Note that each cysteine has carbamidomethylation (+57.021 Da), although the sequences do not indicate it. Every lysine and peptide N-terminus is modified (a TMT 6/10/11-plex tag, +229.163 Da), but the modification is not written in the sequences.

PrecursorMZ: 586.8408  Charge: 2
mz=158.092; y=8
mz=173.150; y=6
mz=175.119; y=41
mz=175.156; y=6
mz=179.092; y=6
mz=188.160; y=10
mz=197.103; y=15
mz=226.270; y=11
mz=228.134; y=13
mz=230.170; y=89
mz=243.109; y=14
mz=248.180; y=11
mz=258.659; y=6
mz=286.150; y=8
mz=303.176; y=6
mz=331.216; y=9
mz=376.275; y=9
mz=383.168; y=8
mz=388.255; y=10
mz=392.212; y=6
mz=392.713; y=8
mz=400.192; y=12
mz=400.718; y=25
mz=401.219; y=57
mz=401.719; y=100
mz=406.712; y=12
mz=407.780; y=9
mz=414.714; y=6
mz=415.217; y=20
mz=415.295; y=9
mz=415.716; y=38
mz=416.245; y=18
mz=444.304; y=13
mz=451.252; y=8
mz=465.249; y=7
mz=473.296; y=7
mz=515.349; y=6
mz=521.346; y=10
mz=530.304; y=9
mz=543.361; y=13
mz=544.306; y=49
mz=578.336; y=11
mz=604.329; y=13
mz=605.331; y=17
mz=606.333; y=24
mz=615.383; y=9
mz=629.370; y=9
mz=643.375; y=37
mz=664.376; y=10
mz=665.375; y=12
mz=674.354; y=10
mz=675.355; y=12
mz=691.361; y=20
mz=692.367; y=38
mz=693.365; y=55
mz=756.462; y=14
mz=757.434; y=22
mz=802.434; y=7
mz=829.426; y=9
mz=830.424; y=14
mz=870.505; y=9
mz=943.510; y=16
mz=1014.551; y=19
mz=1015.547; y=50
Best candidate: WQVINQR
Estimated probability: 0.99
Formula: C50[13C]4H86N15[15N]O13
Bonds covered: 6 of 6
Organism: Homo sapiens
Neutral mass: 1171.667 Da
Order not shown by the fragments: none
Fragment ions:
230.170,cleaved tag
544.306,b2
175.119,y1
643.375,b3
757.434,y6
416.245,b1
756.462,b4
400.192,y3-NH3
578.336,precursor-NH3^2
388.255,a1
629.370,y5
615.383,a3
870.505,b5
530.304,y4
158.092,y1-NH3
286.150,y2-NH3
303.176,y2

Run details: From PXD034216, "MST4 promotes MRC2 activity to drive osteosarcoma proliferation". The sample material stems from Homo sapiens. Sample details: strain: SaOS-2; material: osteosarcoma cells; tmt mix: MST4 overexpression and empty vector control, three replicates each. Digestion of the proteins employed trypsin. Measured on Orbitrap Fusion (HCD).